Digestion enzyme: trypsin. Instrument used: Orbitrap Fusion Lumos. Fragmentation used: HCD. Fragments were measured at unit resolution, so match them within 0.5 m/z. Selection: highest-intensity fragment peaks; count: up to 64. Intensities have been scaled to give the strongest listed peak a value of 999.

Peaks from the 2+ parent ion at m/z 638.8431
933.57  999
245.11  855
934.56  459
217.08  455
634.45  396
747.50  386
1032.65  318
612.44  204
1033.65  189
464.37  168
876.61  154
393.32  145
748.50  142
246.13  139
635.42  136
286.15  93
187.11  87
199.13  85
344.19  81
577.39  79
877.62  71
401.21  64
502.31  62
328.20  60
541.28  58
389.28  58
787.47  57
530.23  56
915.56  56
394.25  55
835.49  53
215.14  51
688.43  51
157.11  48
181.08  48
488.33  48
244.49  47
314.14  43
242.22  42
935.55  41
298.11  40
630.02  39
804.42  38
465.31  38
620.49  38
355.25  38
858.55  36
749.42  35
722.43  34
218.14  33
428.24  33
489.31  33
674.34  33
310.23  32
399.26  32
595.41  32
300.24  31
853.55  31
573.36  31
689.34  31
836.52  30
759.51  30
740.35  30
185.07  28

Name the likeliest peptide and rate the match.
1. DEVGELGLAFVK: 0.99

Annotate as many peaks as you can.
217.08 [a(2)+], 245.11 [b(2)+], 344.19 [b(3)+], 393.32 [y(3)+], 394.25 [y(3)+ isotope], 401.21 [b(4)+], 464.37 [y(4)+], 465.31 [y(4)+ isotope], 502.31 [a(5)+], 530.23 [b(5)+], 577.39 [y(5)+], 634.45 [y(6)+], 635.42 [y(6)+ isotope], 747.50 [y(7)+], 748.50 [y(7)+ isotope], 858.55 [y(8)-H2O+], 876.61 [y(8)+], 877.62 [y(8)+ isotope], 915.56 [y(9)-H2O+], 933.57 [y(9)+], 934.56 [y(9)+ isotope], 1032.65 [y(10)+], 1033.65 [y(10)+ isotope]

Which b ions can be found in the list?
b2, b3, b4 and b5.

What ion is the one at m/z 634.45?
The peak at m/z 634.45 is the ion y(6)+, which here means the last 6 residues (GLAFVK), charge 1+.

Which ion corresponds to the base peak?
m/z 933.57 is labelled y(9)+, which refers to the last 9 residues (GELGLAFVK), charge 1+.

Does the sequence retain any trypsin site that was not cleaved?
Missed sites: 0.